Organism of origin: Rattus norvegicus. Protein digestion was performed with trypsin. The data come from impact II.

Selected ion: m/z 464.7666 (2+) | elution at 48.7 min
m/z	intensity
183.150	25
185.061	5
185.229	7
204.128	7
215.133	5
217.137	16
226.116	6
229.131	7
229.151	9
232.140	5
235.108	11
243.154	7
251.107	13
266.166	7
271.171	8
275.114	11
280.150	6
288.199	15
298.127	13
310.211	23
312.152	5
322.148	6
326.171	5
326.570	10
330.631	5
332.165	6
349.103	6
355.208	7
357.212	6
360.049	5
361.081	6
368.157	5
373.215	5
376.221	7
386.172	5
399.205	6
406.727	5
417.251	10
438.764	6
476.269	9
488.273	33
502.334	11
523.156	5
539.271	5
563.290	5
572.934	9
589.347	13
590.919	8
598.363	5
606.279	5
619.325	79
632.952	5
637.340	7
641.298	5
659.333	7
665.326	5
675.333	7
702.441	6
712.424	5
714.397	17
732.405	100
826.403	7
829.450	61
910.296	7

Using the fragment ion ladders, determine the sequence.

In neutral form, the 2+ precursor at m/z 464.7666 has a mass of 927.519 Da.

y ions, from the C-terminus, starting at water plus a proton (19.018):
y2 288.199: +269.181 = a gap (could be L/I + R, in either order)
y3 417.251: +129.052 = E
y4 488.273: +71.022 = A
y5 619.325: +131.052 = M
y6 732.405: +113.080 = L/I
y7 829.450: +97.045 = P
How far from the last y ion to MH+? 99.08 = V

From these steps alone: VPLMAE<gap 269.181>. L is written for L/I.

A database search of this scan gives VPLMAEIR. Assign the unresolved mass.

Gap 269.181 -> IR (269.185)
Its calculated mass is 927.521 Da, and the precursor gives 927.519.

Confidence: 0.99
Fragment matches: y2-NH3 at 271.171; y2 at 288.199; b3 at 310.211; y7-NH3 2+ at 406.727; y3 at 417.251; y4 at 488.273; y5 at 619.325; y6-H2O at 714.397; y6 at 732.405; y7 at 829.450